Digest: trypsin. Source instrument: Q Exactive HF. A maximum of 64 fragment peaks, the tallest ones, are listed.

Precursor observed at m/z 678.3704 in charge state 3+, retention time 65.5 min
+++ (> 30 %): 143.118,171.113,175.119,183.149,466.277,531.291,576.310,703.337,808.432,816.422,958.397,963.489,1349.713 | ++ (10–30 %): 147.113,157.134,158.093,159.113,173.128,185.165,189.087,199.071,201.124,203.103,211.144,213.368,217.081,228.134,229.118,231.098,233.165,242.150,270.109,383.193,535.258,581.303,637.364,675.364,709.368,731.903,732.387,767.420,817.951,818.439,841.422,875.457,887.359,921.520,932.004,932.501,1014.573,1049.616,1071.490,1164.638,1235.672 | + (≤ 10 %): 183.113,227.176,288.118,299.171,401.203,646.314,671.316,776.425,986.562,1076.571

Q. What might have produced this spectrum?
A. GILDTAINADKIVQDKYR (confidence 99%)

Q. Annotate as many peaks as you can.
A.
y1: 175.119
y3: 466.277
y4: 581.303
y5: 709.368
y6: 808.432
y7: 921.520
y8: 1049.616
y9: 1164.638
y10: 1235.672
y11: 1349.713
y11++: 675.364
y12++: 731.903
y13++: 767.420
y14++: 817.951
y15++: 875.457
y16++: 932.004
b2: 171.113
y1-NH3: 158.093
a2: 143.118
int DTA-H2O: 270.109
int DTA: 288.118
int AIN: 299.171
int LDTA: 401.203
y16++ M+1: 932.501
Probably mixed in: DTSGHFQNALFLGDVQER [z=3] - b2 217.081, y4 531.291, y5 646.314, y6 703.337, y7 816.422, b8 887.359, b9 958.397, y8 963.489, b10 1071.490, y9 1076.571